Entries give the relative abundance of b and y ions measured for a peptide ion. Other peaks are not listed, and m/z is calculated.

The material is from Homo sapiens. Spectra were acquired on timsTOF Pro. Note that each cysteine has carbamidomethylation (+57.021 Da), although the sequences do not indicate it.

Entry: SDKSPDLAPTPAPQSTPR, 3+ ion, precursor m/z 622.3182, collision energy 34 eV
372.182=999 <b7^2+>
343.185=878 <y6^2+>
407.701=878 <b8^2+>
685.363=862 <y6>
853.453=862 <y8>
460.251=758 <y4>
588.310=749 <y5>
814.394=653 <b8>
427.230=620 <y8^2+>
756.400=491 <y7>
630.273=403 <b6>
743.357=387 <b7>
1051.553=346 <y10>
954.500=338 <y9>
555.277=298 <b11^2+>
797.391=234 <b16^2+>

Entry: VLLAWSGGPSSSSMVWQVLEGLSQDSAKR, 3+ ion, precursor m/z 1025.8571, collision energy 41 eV
326.244=999 <b3>
1146.568=950 <y21^2+>
670.392=702 <b6>
791.401=682 <y7>
1203.589=633 <y23^2+>
583.360=603 <b5>
727.414=603 <b7>
1247.106=534 <y24^2+>
1203.633=495 <y11>
704.369=336 <y6>
1375.664=198 <y26^2+>

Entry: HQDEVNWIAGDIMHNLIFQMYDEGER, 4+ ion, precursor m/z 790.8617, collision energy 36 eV
937.436=999 <b16^2+>
880.894=757 <b15^2+>
455.196=725 <b7^2+>
384.662=656 <y6^2+>
490.226=598 <y4>
899.356=579 <y7>
723.306=541 <b6>
993.978=535 <b17^2+>
1027.415=509 <y8>
1069.985=496 <y18^2+>
909.385=490 <b7>
609.263=465 <b5>
605.253=388 <y5>
1174.483=382 <y9>
510.194=331 <b4>
768.316=261 <y6>
1034.467=197 <y17^2+>

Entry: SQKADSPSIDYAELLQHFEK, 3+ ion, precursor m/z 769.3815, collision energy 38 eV
557.798=999 <y9^2+>
415.230=819 <b4>
596.778=655 <b11^2+>
914.509=590 <y7>
1046.023=590 <y18^2+>
914.458=549 <b9>
1043.552=516 <y8>
981.976=491 <y17^2+>
560.283=467 <y4>
1114.589=418 <y9>
801.425=352 <y6>
845.428=303 <y14^2+>
1392.679=164 <y11>
1029.485=156 <b10>

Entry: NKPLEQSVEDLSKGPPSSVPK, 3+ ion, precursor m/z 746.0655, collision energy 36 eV
947.481=999 <b18^2+>
997.526=908 <y19^2+>
243.145=684 <b2>
244.166=575 <y2>
768.425=515 <y8>
948.999=472 <y18^2+>
582.325=460 <b5>
983.552=448 <y10>
797.415=418 <b7>
896.484=406 <b8>
763.396=381 <b14^2+>
453.282=375 <b4>
711.404=369 <y7>
892.457=369 <y17^2+>
896.520=357 <y9>
1096.636=351 <y11>
827.936=345 <y16^2+>
1340.706=285 <y13>
1211.663=200 <y12>
1061.573=194 <y20^2+>
710.383=151 <b6>
614.351=145 <y6>
1340.669=133 <b12>
997.015=67 <b19^2+>

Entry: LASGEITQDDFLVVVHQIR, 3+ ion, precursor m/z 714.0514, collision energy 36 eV
751.457=999 <y6>
482.309=881 <y8^2+>
785.423=589 <y13^2+>
841.965=552 <y14^2+>
416.262=496 <y3>
800.415=484 <b8>
553.320=459 <y4>
850.526=440 <y7>
734.899=434 <y12^2+>
652.389=348 <y5>
978.513=316 <y17^2+>
1468.791=68 <y12>
963.610=56 <y8>

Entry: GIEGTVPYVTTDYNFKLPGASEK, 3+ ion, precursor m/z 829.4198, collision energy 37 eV
965.483=999 <y17^2+>
557.293=816 <b6>
357.177=788 <b4>
785.891=639 <y14^2+>
916.957=591 <y16^2+>
588.299=482 <y6>
1065.541=469 <y19^2+>
1015.017=462 <y18^2+>
1094.052=394 <y20^2+>
1368.679=380 <y12>
1253.652=367 <y11>
817.409=306 <b8>
893.438=299 <b16^2+>
1469.727=292 <y13>
1158.573=258 <y21^2+>
458.225=177 <b5>
701.383=143 <y7>
491.246=68 <y5>